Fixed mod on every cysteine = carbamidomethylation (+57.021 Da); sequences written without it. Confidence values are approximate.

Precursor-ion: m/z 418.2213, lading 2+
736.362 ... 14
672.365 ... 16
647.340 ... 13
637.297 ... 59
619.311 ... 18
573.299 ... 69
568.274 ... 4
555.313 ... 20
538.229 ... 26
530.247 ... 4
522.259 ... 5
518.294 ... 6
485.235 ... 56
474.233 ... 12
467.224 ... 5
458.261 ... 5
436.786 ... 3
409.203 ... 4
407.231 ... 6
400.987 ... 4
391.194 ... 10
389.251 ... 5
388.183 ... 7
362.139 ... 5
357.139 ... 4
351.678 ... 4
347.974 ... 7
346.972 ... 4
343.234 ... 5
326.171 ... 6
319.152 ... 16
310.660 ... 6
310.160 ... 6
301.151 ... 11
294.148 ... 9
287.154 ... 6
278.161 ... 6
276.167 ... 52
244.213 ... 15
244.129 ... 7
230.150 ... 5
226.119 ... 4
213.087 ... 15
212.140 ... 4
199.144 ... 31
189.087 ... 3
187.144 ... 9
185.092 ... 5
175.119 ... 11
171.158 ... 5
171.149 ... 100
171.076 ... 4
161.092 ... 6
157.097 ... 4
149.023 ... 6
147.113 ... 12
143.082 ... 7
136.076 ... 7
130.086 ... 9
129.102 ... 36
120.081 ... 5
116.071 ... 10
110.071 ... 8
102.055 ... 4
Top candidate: VVVM[Oxidation]DTR
Confidence in the match: high
Share of listed intensity explained: 50%
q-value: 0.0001
Protein: Protein TRANSPARENT TESTA GLABRA (EHI_105120, C4M117)
Protein positions: 232-238
Protein's organism: Entamoeba histolytica
Precursor neutral mass: 834.428 Da
Order taken from the database: none
Ion assignments:
y1 +R: 175.119
y2 +T: 276.167
y3 +D: 391.194
y4 +M[Oxidation]: 538.229
y5 +V: 637.297
y5++: 319.152
y6 +V: 736.362
b2 +VV: 199.144
y4-CH4SO: 474.233
y5-CH4SO: 573.299
y5-CH4SO++: 287.154
y6-CH4SO: 672.365
a2: 171.149
int. VM[Oxidation]D: 362.139

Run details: Source species: Entamoeba histolytica HM-1:IMSS. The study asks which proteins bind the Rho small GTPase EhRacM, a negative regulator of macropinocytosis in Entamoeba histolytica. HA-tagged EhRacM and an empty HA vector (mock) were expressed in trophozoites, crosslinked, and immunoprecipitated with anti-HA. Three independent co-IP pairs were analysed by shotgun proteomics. Conditions of this sample: strain: HM-1:IMSS; material: trophozoites; genotype: HA-EhRacM overexpression; treatment: DSP crosslinking; medium: BIS medium; extract: anti-HA co-immunoprecipitation eluate. Proteolytic enzyme: trypsin. The instrument used was Orbitrap Fusion Lumos.